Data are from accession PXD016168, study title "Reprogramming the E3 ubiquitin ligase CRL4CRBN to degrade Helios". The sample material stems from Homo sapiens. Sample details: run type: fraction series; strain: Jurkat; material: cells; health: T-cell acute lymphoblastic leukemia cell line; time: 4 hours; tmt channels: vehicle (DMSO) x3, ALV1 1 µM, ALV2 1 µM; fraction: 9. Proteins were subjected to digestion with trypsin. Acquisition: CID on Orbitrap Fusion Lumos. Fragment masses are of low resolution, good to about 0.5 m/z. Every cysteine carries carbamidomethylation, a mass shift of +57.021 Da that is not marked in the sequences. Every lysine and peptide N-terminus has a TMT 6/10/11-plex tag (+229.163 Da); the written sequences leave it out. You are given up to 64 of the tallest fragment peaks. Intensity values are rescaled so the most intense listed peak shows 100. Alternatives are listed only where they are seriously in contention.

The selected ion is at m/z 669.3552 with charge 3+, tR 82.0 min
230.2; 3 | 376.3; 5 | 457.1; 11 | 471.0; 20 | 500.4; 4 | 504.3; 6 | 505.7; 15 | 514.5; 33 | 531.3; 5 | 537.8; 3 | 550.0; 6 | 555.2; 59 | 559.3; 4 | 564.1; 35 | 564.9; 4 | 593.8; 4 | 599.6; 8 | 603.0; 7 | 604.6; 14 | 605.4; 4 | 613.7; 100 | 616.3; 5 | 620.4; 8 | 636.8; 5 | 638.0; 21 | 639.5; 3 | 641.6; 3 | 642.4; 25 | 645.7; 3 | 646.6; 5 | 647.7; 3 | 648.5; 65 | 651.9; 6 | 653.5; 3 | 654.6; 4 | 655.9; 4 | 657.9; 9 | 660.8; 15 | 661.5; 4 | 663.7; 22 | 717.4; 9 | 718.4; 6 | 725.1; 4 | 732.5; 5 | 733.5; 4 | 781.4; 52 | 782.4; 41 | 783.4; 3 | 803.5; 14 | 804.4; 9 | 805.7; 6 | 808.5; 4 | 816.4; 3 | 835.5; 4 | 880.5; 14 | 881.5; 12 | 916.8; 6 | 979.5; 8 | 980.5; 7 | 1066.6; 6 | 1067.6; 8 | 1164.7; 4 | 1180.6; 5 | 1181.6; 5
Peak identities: 613.7 b10^2+, 781.4 y7, 564.1 b9^2+, 514.5 b8^2+, 663.7 parent-H2O^3+, 638.0 y12^2+, 471.0 b7^2+, 880.5 y8, 803.5 b6, 604.6 b10-H2O^2+ or b4, 804.4 b6 M+1, 979.5 y9, 1066.6 y10, 732.5 b5
Proposed peptides:
  GVAFQAHSVVPGSFM[+15.9949]AR [0.99]
Modifications: oxidation on M15
Molecular formula: C87[13C]4H141N24[15N]O24S
Calculated mass: 2005.0407 Da
Precursor mass error: +1.6 ppm
Explained intensity: 44%
Bonds covered: 6 of 16
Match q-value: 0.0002
Protein's organism: Homo sapiens
Precursor neutral mass: 2005.044 Da
Order not fixed by the main ion series: G1-Q5, P11-R17